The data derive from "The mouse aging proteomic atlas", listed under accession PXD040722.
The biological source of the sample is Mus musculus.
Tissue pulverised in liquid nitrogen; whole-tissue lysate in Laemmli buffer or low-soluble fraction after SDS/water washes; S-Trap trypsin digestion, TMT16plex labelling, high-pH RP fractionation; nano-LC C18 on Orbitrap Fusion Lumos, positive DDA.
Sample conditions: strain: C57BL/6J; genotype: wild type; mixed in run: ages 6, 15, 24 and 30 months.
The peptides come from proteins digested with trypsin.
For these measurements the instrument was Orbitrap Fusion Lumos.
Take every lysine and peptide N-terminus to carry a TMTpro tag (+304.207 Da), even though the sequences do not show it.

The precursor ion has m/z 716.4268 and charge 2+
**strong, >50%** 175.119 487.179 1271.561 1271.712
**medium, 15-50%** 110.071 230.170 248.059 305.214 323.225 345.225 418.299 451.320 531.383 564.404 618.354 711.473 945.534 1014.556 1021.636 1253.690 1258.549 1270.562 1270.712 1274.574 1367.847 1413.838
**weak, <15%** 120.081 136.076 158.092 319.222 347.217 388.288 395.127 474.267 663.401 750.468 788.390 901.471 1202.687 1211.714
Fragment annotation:
y1 175.119
y3 345.225
y4 474.267
y7 788.390
y8 901.471
y9 1014.556
b1 418.299
b2 531.383
y1-NH3 158.092
tag ion 305.214
Sequences that fit: {"LLLGQEEGLR": 0.99}
PTMs: only the fixed ones; Formula: C57[13C]7H111N15[15N]2O19; Monoisotopic mass: 1430.8418 Da; Share of listed intensity explained: 22%; Bond coverage: 6 of 9; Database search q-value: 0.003; Organism: Mus musculus; Order not shown by the fragments: G4-E6, G8-L9